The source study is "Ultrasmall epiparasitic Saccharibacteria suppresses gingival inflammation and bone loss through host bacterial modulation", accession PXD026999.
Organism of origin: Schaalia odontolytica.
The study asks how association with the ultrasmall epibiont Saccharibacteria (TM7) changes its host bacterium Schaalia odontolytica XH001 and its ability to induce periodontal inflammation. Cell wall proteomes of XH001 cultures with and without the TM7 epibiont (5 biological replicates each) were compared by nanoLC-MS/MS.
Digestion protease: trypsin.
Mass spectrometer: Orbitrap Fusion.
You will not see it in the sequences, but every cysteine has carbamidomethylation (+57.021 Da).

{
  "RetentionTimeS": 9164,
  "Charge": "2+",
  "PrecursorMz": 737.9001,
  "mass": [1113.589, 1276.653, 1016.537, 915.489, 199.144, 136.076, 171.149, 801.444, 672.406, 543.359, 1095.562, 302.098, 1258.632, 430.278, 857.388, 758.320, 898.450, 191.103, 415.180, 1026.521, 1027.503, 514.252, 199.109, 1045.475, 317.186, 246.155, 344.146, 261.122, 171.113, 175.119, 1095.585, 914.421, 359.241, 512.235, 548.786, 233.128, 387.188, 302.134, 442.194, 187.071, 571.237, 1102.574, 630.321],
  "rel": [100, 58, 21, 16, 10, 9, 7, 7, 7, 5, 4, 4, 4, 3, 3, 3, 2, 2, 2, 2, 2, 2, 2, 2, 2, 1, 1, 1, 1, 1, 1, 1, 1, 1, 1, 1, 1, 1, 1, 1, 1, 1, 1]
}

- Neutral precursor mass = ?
  1473.786 Da, the result of (m/z minus 1.00728) times 2.

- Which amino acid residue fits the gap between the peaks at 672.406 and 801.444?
  Between the peaks lies a gap of 129.038, matching glutamate (E), for which the residue mass is 129.043.

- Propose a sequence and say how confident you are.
  1) VVYPTNEELAIAR (confidence 0.99)

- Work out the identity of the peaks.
  - Imm-Y, 136.08
- int. PT-CO, 171.11
- a2, 171.15
- y1, 175.12
- int. PT, 199.11
- b2, 199.14
- int. YP-CO, 233.13
- y2, 246.16
- int. YP, 261.12
- y3, 359.24
- y4, 430.28
- int. PTNE, 442.19
- y5, 543.36
- y10-NH3(2+), 548.79
- int. PTNEE, 571.24
- y11-NH3(2+), 630.32
- y6, 672.41
- y7, 801.44
- b8-H2O, 914.42
- y8, 915.49
- y9, 1016.54
- b9-H2O, 1027.50
- y10-H2O, 1095.59
- y10, 1113.59
- y11-H2O, 1258.63
- y11, 1276.65